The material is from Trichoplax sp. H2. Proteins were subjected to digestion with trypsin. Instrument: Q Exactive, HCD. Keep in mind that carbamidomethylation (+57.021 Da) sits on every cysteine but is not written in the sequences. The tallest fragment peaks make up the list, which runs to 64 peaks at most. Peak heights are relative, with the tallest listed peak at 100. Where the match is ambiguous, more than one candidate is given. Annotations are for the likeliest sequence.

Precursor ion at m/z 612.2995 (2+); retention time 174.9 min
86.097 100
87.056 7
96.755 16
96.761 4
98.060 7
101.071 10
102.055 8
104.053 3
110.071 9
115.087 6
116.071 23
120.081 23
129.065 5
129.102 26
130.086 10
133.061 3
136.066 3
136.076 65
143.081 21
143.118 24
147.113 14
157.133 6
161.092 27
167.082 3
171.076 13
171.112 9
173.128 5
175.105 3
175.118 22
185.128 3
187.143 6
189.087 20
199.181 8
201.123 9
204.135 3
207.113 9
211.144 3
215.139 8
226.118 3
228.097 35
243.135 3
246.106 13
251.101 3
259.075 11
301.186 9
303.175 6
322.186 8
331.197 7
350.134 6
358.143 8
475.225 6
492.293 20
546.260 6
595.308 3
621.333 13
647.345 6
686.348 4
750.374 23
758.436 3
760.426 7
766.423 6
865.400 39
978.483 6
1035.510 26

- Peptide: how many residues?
  Residue count: 11.

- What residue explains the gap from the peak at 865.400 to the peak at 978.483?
  The gap is 113.083, which matches leucine or isoleucine (L/I), residue mass 113.084.

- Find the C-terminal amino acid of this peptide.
  Arginine (R)

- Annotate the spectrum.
  86.097 [immonium L/I], 102.055 [immonium E], 120.081 [immonium F], 143.118 [GL-CO internal], 161.092 [a2], 171.076 [b2-H2O], 171.112 [GL internal], 175.118 [y1], 189.087 [b2], 228.097 [b3-H2O], 246.106 [b3], 322.186 [y2], 492.293 [y4], 621.333 [y5], 750.374 [y6], 865.400 [y7], 978.483 [y8], 1035.510 [y9]

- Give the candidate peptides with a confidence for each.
  STGLDEEGLFR
ID confidence: confident, 99%